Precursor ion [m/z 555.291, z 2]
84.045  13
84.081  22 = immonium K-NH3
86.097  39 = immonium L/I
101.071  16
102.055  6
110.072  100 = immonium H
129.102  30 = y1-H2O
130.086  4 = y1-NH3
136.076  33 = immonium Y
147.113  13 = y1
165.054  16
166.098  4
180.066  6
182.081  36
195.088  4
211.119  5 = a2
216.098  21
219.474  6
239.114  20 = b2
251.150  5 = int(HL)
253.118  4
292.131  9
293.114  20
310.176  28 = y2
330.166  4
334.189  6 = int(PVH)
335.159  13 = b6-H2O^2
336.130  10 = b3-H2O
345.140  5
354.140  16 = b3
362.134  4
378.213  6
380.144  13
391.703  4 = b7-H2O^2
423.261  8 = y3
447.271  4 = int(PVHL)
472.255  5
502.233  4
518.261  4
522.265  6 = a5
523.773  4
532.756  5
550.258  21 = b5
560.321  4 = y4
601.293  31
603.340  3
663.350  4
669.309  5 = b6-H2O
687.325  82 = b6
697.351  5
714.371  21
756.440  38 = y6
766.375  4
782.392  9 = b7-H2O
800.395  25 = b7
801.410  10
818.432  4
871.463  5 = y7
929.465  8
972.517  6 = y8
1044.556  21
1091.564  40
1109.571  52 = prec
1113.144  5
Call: HTDPVHLYK, probability 99%
Modifications: none; Explained intensity: 62%; Bond coverage: 7 of 8; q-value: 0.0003; Measured neutral mass: 1108.567 Da

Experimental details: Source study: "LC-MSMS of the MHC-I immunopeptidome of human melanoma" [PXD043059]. Organism(s): Homo sapiens. Sample conditions: extract: MHC class I immunoprecipitated peptides. The samples were not digested with a protease. MS instrument: orbitrap.